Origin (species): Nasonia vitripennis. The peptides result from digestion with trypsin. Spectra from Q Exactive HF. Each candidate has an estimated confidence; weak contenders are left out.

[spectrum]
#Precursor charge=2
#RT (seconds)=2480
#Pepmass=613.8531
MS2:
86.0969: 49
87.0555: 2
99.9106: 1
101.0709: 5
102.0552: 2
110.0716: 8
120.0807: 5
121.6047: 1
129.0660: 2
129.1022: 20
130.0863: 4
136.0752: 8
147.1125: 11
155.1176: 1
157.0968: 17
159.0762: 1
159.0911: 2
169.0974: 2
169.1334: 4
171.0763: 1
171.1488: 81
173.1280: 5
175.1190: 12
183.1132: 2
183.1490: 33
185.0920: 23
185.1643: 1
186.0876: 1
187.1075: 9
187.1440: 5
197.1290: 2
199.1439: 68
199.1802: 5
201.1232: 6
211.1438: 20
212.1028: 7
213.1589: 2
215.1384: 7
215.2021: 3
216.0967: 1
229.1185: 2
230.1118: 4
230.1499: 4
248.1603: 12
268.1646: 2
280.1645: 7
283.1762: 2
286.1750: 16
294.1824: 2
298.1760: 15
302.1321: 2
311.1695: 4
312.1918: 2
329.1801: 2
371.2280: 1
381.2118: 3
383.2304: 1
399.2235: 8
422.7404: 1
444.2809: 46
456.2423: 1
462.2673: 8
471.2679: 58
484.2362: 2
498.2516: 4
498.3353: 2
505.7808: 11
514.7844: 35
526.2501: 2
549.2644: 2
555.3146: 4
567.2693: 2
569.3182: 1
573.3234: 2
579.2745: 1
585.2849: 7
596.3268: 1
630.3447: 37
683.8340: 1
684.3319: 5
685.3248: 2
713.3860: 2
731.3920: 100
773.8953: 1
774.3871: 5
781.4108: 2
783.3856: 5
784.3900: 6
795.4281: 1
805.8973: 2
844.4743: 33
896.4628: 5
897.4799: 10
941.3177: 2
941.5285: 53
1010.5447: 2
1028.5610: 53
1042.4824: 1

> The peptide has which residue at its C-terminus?
Lysine (K)

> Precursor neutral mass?
That works out to 1225.692 Da: (m/z − 1.00728) × 2.

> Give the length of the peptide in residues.
It contains 12 residues.

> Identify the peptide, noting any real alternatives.
VVSPITGEPVTK
Reliability: near certain

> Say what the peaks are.
147.1125 [y(1)], 248.1603 [y(2)], 444.2809 [y(4)], 573.3234 [y(5)], 630.3447 [y(6)], 731.3920 [y(7)], 844.4743 [y(8)], 422.7404 [y(8)^2], 941.5285 [y(9)], 471.2679 [y(9)^2], 1028.5610 [y(10)], 514.7844 [y(10)^2], 199.1439 [b(2)], 286.1750 [b(3)], 383.2304 [b(4)], 129.1022 [y(1)-H2O], 130.0863 [y(1)-NH3], 230.1499 [y(2)-H2O], 555.3146 [y(5)-H2O], 713.3860 [y(7)-H2O], 462.2673 [y(9)-H2O^2], 1010.5447 [y(10)-H2O], 505.7808 [y(10)-H2O^2], 268.1646 [b(3)-H2O], 171.1488 [a(2)], 157.0968 [int(SP-CO)], 159.0762 [int(TG)], 169.0974 [int(VS-H2O)], 169.1334 [int(PV-CO)], 173.1280 [int(VT-CO)], 183.1132 [int(VT-H2O)], 183.1490 [int(PI-CO)], 185.0920 [int(SP)], 187.1075 [int(VS)], 187.1440 [int(IT-CO)], 197.1290 [int(PV)], 201.1232 [int(VT)], 211.1438 [int(PI)], 215.1384 [int(IT)], 280.1645 [int(SPI-H2O)], 294.1824 [int(PIT-H2O)], 298.1760 [int(SPI)], 312.1918 [int(PIT)], 399.2235 [int(SPIT)], 498.2516 [int(PITGE)], 86.0969 [imm L/I], 102.0552 [imm E]
Apparently also in the isolation window: GATVIVASDYTK (2+), giving 129.0660 [b(2)], 230.1118 [b(3)], 329.1801 [b(4)], 526.2501 [y(4)], 783.3856 [y(7)]